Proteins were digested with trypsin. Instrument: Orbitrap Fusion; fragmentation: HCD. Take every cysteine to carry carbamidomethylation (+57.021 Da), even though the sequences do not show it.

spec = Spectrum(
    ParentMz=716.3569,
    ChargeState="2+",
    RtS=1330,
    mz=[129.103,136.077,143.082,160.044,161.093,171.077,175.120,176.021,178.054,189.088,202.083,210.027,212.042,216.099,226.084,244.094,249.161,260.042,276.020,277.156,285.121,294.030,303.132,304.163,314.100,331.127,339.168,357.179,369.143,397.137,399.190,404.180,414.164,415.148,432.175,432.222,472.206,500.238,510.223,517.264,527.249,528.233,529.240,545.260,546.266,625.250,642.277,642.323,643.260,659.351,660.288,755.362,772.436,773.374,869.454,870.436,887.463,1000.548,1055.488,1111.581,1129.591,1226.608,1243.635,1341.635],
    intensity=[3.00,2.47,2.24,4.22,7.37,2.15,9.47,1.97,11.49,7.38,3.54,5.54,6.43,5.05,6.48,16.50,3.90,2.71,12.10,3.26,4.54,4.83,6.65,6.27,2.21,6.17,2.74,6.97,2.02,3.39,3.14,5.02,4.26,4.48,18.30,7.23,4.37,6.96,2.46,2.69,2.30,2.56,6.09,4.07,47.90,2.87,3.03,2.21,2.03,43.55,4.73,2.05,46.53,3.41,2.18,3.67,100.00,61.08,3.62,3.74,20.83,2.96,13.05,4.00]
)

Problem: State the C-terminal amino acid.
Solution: The residue is arginine (R).

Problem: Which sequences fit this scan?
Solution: TSNELDLINQER
How sure: 0.99

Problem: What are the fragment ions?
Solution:
ion	m/z
a2+	161.093
b2-H2O+	171.077
y1+	175.120
b2+	189.088
int SN	202.083
int NE-CO	216.099
int NE-H2O	226.084
int NE	244.094
b3-H2O+	285.121
b3+	303.132
y2+	304.163
int SNE	331.127
int NEL-H2O	339.168
int NEL	357.179
a4+	404.180
b4-H2O+	414.164
b4-NH3+	415.148
b4+	432.175
y3+	432.222
int NELD	472.206
a5+	517.264
b5-H2O+	527.249
b5-NH3+	528.233
y4-NH3+	529.240
b5+	545.260
y4+	546.266
b6-H2O+	642.277
y5-NH3+	642.323
b6-NH3+	643.260
y5+	659.351
b6+	660.288
b7-H2O+	755.362
y6+	772.436
b7+	773.374
y7-H2O+	869.454
y7-NH3+	870.436
y7+	887.463
y8+	1000.548
y9-H2O+	1111.581
y9+	1129.591
y10-NH3+	1226.608
y10+	1243.635

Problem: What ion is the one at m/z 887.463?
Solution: The identity of the m/z 887.463 peak is y7+: the last 7 residues (DLINQER), charge 1+.

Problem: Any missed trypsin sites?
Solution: No missed sites.

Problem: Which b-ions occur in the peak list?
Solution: b2, b3, b4, b5, b6 and b7.

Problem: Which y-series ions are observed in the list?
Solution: y1, y2, y3, y4, y5, y6, y7, y8, y9 and y10.